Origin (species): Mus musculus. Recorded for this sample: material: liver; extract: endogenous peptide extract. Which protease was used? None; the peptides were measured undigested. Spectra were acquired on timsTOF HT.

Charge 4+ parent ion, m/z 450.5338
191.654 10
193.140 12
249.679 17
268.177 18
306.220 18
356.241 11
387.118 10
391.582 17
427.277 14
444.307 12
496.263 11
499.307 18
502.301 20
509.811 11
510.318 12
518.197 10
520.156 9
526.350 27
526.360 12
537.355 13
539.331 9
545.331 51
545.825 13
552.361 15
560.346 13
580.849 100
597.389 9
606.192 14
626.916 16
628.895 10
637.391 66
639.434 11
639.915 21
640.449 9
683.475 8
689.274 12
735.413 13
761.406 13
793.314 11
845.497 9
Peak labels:
m/z 509.811: y8²⁺
m/z 545.331: y9²⁺
m/z 580.849: y10²⁺
m/z 637.391: y11²⁺
m/z 356.241: b3
m/z 427.277: b4
m/z 526.350: b5
m/z 639.434: b6
Peptide matches:
#1 ARKAVLAALKERGLFR | 0.90
PTMs: none
Elemental formula: C81H143N27O19
Calculated monoisotopic mass: 1798.1054 Da
Intensity explained: 41%
Precursor neutral mass: 1798.106 Da
Order not shown by the fragments: A1-K3, L9-R16